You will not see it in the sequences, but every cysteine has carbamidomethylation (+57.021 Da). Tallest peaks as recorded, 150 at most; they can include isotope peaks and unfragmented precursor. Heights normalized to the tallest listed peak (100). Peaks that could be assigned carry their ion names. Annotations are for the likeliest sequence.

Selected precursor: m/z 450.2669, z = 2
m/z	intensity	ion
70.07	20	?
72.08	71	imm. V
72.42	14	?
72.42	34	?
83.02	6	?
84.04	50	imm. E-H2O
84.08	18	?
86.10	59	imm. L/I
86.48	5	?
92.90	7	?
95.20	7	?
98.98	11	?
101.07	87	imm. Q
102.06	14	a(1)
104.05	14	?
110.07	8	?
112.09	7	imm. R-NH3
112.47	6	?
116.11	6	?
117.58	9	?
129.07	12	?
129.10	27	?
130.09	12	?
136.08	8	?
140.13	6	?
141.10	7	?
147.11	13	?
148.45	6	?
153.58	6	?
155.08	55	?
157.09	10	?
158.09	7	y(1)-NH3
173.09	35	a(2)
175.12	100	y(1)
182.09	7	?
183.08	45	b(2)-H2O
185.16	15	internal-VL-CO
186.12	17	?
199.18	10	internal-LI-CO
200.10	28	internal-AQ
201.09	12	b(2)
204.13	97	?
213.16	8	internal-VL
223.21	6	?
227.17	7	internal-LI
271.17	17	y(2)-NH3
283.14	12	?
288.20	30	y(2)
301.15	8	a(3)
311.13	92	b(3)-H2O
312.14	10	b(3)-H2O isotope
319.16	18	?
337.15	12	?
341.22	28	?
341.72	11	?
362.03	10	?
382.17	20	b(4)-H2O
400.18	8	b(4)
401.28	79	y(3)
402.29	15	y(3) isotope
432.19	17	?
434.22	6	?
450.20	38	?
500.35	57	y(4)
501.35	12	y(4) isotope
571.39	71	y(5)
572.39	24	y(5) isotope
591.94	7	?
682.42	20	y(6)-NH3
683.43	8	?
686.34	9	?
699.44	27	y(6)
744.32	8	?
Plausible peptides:
- EAQAVLIR: 99%
PTMs: none; Calculated monoisotopic mass: 898.5236 Da; Intensity explained: 62%; Bonds covered: 6 of 7; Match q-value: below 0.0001; Source protein: Metallo-beta-lactamase domain-containing protein (NITMOv2_4524, A0A0K2GIW5); Observed mass: 898.519 Da

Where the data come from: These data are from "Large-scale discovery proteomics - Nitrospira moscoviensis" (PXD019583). The sample was prepared from Nitrospira moscoviensis. Sample conditions: run type: fraction series; strain: M-1; genome: NZ_CP011801.1; material: cells; medium: NOB mineral salts medium with nitrite; setting: membrane bioreactor, steady state; extract: soluble protein fraction, high pH reversed-phase fractionated; fraction: high pH fraction 8. The peptides come from proteins digested with trypsin. Instrument = Q Exactive.